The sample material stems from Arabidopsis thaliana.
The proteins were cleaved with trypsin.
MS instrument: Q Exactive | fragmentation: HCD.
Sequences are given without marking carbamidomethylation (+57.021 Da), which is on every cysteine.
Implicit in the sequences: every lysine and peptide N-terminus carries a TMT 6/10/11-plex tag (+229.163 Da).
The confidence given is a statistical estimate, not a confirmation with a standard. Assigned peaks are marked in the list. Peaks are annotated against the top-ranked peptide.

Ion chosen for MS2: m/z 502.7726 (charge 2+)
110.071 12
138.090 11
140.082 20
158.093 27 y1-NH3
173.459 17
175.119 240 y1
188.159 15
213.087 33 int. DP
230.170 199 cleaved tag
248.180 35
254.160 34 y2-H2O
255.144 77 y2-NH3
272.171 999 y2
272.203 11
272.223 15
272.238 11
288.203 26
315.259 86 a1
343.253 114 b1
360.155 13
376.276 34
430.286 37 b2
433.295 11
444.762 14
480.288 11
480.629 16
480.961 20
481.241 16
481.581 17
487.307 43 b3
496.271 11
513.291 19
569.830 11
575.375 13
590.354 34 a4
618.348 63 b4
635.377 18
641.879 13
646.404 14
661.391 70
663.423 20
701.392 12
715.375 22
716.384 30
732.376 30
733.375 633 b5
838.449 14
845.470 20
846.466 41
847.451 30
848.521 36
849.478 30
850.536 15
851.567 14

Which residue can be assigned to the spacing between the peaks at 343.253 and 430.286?
Delta = 87.033; match: serine (S) (residue mass 87.032).

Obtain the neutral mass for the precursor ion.
Subtract 1.00728 from the m/z and multiply the result by 2: 1003.531 Da.

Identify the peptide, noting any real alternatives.
1. ISGMDPR 0.95

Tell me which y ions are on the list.
y1 and y2.

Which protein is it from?
Tubulin alpha-6 chain (AN1_LOCUS4120, A0A654EH35), residues 201 to 207; it is shared, with other genes numbering 3.